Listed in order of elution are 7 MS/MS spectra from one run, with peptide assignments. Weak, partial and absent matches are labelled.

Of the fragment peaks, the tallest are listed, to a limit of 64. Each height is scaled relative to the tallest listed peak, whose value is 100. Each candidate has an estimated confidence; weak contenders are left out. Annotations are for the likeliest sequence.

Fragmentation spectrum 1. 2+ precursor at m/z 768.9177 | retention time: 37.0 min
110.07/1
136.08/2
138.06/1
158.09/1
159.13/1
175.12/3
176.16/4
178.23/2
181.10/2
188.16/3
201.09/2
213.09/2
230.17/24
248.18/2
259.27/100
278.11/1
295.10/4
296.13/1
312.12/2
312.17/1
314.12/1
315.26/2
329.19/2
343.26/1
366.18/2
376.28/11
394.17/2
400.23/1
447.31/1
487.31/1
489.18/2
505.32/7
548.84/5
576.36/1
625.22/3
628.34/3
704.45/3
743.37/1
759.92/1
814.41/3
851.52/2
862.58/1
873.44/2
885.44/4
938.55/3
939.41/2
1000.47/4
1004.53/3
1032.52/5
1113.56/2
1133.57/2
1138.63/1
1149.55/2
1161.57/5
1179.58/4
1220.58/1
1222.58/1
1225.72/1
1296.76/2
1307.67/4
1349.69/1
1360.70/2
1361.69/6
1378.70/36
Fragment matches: none made
Putative IDs: no peptide assigned
Measured neutral mass: 1535.821 Da

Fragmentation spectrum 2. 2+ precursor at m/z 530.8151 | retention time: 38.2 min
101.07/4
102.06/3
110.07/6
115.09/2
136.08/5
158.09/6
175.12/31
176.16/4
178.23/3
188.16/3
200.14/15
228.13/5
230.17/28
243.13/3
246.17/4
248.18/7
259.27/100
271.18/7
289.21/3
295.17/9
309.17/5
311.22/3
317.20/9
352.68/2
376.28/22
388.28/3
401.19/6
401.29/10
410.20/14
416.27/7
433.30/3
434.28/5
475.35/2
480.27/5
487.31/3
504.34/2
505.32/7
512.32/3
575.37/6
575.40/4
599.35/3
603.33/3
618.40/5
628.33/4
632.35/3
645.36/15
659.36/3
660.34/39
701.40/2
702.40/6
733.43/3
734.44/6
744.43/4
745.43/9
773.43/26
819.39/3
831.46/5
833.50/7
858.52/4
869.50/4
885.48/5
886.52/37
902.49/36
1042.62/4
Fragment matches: 175.12 (y1 +R); 401.29 (y3 +LI); 645.36 (y5 +N[Deamidated]E); 744.43 (y6 +V); 317.20 (b1 +[TMT6plex]-S); 416.27 (b2 +V); 660.34 (b4 +N[Deamidated]E); 773.43 (b5 +L); 886.52 (b6 +I); 158.09 (y1-NH3); 271.18 (y2-NH3); 512.32 (y4-H2O); 628.33 (y5-NH3); 289.21 (a1); 388.28 (a2); 632.35 (a4); 745.43 (a5); 858.52 (a6); 102.06 (immonium E); 230.17 (whole tag)
Putative IDs: {"[TMT6plex]-SVN[Deamidated]ELIR": "probable, 95%"}
Intensity explained: 42%; Backbone bonds with an ion: 5 of 6; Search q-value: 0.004; Organism: Bacillus subtilis; Measured neutral mass: 1059.616 Da; Residues the ladder does not order: N3-E4

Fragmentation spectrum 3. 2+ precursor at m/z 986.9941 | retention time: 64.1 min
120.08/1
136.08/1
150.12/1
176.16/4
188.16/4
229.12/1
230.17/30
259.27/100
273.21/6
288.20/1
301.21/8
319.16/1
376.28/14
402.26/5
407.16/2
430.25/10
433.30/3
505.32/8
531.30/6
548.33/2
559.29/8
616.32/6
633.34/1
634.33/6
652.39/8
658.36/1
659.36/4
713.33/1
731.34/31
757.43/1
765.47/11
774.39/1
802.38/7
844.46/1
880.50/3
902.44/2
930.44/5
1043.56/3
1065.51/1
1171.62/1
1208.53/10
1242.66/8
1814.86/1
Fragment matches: 376.28 (y1 +K[TMT6plex]); 505.32 (y2 +E); 652.39 (y3 +F); 765.47 (y4 +L); 880.50 (y5 +D); 1043.56 (y6 +Y); 1171.62 (y7 +Q); 1242.66 (y8 +A); 301.21 (b1 +[TMT6plex]-A); 430.25 (b2 +E); 559.29 (b3 +E); 616.32 (b4 +G); 731.34 (b5 +N[Deamidated]); 802.38 (b6 +A); 930.44 (b7 +Q); 1208.53 (b9 +YD); 713.33 (b5-H2O); 273.21 (a1); 402.26 (a2); 531.30 (a3); 774.39 (a6); 902.44 (a7); 229.12 (int DL); 407.16 (int QYD); 120.08 (immonium F); 136.08 (immonium Y); 230.17 (whole tag)
Putative IDs: {"[TMT6plex]-AEEGN[Deamidated]AQYDLFEK[TMT6plex]": "secure, 99%"}
Intensity explained: 60%; Backbone bonds with an ion: 12 of 12; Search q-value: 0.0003; Organism: Bacillus subtilis; Measured neutral mass: 1971.974 Da; Residues the ladder does not order: none

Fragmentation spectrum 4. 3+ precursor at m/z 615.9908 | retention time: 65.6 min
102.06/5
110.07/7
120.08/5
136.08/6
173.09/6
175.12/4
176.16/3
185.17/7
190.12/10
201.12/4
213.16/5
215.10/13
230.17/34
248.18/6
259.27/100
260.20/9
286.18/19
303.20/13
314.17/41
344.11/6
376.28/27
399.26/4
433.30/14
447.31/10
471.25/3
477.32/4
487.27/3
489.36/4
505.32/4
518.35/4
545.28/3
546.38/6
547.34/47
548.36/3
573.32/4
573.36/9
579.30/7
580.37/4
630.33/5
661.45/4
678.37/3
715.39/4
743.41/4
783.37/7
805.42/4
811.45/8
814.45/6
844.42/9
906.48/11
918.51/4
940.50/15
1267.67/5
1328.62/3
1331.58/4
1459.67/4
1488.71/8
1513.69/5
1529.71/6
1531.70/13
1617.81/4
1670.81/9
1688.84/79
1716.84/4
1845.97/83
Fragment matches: 376.28 (y1 +K[TMT6plex]); 447.31 (y2 +A); 518.35 (y3 +A); 940.50 (y7); 1267.67 (y10 +VLD); 579.30 (b3 +[TMT6plex]-GYE); 678.37 (b4 +V); 906.48 (b6 +LD); 1328.62 (b10); 1845.97 (parent); 102.06 (immonium E); 136.08 (immonium Y); 230.17 (whole tag)
Putative IDs: {"[TMT6plex]-GYEVLDEAAEAAK[TMT6plex] + a sodium ion in place of a proton (+21.982 Da) (site open)": "uncertain, 40%", "something else": "uncertain, 60%"}
Measured neutral mass: 1844.951 Da

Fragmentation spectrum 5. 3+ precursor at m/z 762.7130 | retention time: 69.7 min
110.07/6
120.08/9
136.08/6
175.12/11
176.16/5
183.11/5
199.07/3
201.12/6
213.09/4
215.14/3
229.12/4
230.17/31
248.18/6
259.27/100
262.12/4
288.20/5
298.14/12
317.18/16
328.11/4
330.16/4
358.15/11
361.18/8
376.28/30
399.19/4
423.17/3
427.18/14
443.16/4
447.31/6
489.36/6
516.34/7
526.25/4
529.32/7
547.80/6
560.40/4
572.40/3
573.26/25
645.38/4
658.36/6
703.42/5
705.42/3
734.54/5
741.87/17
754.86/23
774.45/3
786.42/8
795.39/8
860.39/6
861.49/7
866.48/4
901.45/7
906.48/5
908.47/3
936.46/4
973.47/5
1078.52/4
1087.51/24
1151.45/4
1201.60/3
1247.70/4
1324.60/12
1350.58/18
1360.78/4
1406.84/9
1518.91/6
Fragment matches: 175.12 (y1 +R); 361.18 (y3 +AD); 573.26 (y5 +PD); 529.32 (b3 +[TMT6plex]-LGE); 658.36 (b4 +E); 786.42 (b5 +Q); 901.45 (b6 +N[Deamidated]); 1087.51 (b8 +AD); 328.11 (int DPD); 230.17 (whole tag)
Putative IDs: {"[TMT6plex]-LGEEQN[Deamidated]ADILIATDPDADR": "secure, 98%"}
Intensity explained: 22%; Backbone bonds with an ion: 8 of 18; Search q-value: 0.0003; Organism: Bacillus subtilis; Measured neutral mass: 2285.117 Da; Residues the ladder does not order: L1-E3, A7-D8, I9-D14, P15-D16, A17-D18

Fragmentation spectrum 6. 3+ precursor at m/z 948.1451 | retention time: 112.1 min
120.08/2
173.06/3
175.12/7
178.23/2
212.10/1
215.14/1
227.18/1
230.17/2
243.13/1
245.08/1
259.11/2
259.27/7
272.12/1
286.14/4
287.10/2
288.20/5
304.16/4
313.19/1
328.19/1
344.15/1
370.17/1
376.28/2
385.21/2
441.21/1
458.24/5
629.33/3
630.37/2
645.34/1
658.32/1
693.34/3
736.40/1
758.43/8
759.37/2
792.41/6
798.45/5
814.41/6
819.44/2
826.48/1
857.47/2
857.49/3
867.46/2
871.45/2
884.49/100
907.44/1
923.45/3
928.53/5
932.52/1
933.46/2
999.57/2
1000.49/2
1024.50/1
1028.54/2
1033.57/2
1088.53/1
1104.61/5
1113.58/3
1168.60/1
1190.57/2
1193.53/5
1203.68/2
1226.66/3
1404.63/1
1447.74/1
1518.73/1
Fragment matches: 175.12 (y1 +R); 288.20 (y2 +I); 629.33 (y5 +PED); 871.45 (y7 +IE); 1000.49 (y8 +E); 1113.58 (y9 +L); 1226.66 (y10 +I); 1193.53 (b7); 1404.63 (b9 +PN); 759.37 (b10++ +L); 120.08 (immonium F); 230.17 (whole tag)
Putative IDs: {"[TMT6plex]-WFDGK[Succinyl]DDPNLVILEIEPEDIR": "outside chance, 35%", "something else": "favoured, 65%"}
Measured neutral mass: 2841.413 Da

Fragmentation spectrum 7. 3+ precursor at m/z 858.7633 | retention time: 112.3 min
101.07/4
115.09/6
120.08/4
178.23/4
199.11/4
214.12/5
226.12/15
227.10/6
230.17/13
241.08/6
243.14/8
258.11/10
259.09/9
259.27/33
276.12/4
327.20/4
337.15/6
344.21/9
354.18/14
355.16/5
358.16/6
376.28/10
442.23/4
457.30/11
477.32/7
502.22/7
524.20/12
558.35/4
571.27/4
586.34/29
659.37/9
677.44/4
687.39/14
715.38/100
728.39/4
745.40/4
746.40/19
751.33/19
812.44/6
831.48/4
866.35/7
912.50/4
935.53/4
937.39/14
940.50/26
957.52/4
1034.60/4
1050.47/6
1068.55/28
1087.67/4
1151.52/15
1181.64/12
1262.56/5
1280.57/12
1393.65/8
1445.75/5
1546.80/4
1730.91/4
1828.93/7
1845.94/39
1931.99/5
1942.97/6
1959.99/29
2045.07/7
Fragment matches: 276.12 (y2 +QE); 524.20 (y4 +PE[Cation:Na]); 751.33 (y6 +NL); 866.35 (y7 +D); 937.39 (y8 +A); 1050.47 (y9 +L); 1151.52 (y10 +T); 1280.57 (y11 +E); 1393.65 (y12 +L); 344.21 (b1 +[TMT6plex]-N); 457.30 (b2 +L); 586.34 (b3 +E); 715.38 (b4 +E); 812.44 (b5 +P); 940.50 (b6 +Q); 1068.55 (b7 +Q); 1181.64 (b8 +L); 258.11 (y2-H2O); 259.09 (y2-NH3); 1262.56 (y11-H2O); 558.35 (a3); 687.39 (a4); 912.50 (a6); 199.11 (int EP-CO); 226.12 (int PQ); 227.10 (int EP); 243.14 (int LE); 337.15 (int EPQ-H2O); 354.18 (int PQQ); 355.16 (int EPQ); 101.07 (immonium Q); 230.17 (whole tag)
Putative IDs: {"[TMT6plex]-NLEEPQQLLETLADNLPEQE with a sodium ion in place of a proton (+21.982 Da); the site is not settled": "probable, 90%"}
Organism: Bacillus subtilis; Measured neutral mass: 2573.268 Da

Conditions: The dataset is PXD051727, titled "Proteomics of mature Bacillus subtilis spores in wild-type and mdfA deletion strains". Species sampled: Bacillus subtilis PY79. Sample conditions: strain: PY79; material: mature spores; extract: high pH reversed-phase peptide fraction; fraction: 1. The digest was prepared with trypsin. Analysis was carried out on Orbitrap Fusion.